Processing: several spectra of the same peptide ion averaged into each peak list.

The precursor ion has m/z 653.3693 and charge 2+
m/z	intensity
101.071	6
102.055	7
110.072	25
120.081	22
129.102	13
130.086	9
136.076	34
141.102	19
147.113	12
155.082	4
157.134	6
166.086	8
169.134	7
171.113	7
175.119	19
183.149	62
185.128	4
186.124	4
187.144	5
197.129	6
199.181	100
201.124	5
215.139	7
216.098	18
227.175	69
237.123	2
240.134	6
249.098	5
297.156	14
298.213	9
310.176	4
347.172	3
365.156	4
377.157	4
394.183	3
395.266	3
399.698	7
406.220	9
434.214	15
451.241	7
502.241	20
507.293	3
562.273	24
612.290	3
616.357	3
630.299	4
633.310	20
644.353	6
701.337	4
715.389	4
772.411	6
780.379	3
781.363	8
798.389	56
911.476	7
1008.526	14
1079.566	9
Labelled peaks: y1 +F 166.086, y2 +A 237.123, y4 +HQ 502.241, y5 +Q 630.299, y6 +A 701.337, y7 +P 798.389, y7++ 399.698, y8 +L 911.476, y9 +P 1008.526, y10 +A 1079.566, b2 +LI 227.175, b3 +A 298.213, b4 +P 395.266, y3-H2O 347.172, y7-NH3 781.363, a2 199.181, internal-IA-CO 157.134, internal-IA 185.128, internal-PAQ 297.156, internal-QHQ 394.183, internal-PAQH 434.214, internal-PLPAQ 507.293, internal-PAQHQ 562.273, internal-PAQHQA 633.310, internal-PLPAQH 644.353, immonium Q 101.071, immonium H 110.072, immonium F 120.081
Peptide call: LIAPLPAQHQAF (confidence 0.99)
Explained intensity: 62%
Backbone bonds with an ion: 9 of 11
Organism: Escherichia coli

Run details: Biological source: Escherichia coli. Fragmentation method: HCD.